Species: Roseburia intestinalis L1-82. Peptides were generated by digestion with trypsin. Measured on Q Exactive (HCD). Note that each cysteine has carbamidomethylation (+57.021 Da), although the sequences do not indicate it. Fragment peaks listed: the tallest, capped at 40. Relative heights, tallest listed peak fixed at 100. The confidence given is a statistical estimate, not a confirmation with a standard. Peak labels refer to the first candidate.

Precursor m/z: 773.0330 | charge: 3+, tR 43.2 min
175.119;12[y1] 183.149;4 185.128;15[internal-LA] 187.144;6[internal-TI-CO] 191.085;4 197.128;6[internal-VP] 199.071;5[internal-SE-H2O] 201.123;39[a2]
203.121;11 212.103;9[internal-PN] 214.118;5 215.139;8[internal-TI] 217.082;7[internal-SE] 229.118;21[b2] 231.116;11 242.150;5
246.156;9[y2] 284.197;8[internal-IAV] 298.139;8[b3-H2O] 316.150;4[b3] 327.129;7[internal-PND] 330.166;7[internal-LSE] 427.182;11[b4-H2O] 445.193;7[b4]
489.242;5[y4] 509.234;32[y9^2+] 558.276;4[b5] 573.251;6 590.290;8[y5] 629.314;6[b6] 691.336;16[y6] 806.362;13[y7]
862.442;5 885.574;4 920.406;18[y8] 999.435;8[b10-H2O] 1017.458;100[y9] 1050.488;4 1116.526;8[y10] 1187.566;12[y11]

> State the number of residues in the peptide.
Residue count: 22.

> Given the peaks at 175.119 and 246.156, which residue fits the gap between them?
The gap comes to 71.037. The residue that fits is alanine (A), residue mass 71.037.

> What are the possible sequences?
DLSELADGDTIAVPNDTTNEAR
How sure: 0.99